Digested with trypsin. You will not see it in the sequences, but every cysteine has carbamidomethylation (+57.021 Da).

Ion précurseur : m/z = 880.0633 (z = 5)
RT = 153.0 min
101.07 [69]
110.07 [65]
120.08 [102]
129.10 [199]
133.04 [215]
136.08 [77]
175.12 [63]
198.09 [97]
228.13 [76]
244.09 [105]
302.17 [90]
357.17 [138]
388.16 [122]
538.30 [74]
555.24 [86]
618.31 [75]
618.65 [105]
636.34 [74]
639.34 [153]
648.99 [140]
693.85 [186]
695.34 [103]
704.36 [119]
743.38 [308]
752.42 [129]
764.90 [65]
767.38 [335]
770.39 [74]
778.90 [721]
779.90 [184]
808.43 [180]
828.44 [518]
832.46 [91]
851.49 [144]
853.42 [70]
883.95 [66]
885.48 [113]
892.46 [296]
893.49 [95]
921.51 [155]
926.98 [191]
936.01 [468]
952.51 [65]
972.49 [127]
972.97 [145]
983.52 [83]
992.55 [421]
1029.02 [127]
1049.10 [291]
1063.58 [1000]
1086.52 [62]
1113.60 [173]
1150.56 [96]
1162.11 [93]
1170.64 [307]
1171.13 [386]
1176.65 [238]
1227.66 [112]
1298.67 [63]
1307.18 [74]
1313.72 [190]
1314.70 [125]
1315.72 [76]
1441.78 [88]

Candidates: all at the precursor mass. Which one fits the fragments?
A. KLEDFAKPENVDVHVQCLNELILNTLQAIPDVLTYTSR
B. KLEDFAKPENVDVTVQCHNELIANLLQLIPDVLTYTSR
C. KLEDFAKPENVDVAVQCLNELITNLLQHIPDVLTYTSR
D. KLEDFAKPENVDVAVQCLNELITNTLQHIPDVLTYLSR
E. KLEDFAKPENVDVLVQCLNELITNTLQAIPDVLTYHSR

D, peptide KLEDFAKPENVDVAVQCLNELITNTLQHIPDVLTYLSR. b and y ions matched to peaks: 7 for A, 7 for B, 20 for C, 28 for D and 7 for E.

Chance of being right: 99%
Peak assignments: 101.07 (immonium Q); 110.07 (immonium H); 120.08 (immonium F); 133.04 (immonium C(cam)); 136.08 (immonium Y); 175.12 (y1); 228.13 (VQ internal); 244.09 (EN internal); 357.17 (LNE internal); 388.16 (VQC internal); 538.30 (y4); 555.24 (PENVD internal); 636.34 (b11²⁺); 639.34 (y5); 693.85 (b12²⁺); 704.36 (b6); 743.38 (b13²⁺); 752.42 (y6); 767.38 (b20³⁺); 770.39 (b14-NH3²⁺); 778.90 (b14²⁺); 828.44 (b15²⁺); 832.46 (b7); 851.49 (y7); 883.95 (b16-NH3²⁺); 885.48 (y15²⁺); 892.46 (b16²⁺); 936.01 (y16²⁺); 972.49 (b17²⁺); 992.55 (y17²⁺); 1029.02 (b18²⁺); 1049.10 (y18²⁺); 1063.58 (y9); 1113.60 (y19²⁺); 1150.56 (b20²⁺); 1162.11 (y20-NH3²⁺); 1170.64 (y20²⁺); 1176.65 (y10); 1298.67 (y22-NH3²⁺); 1307.18 (y22²⁺); 1313.72 (y11); 1441.78 (y12)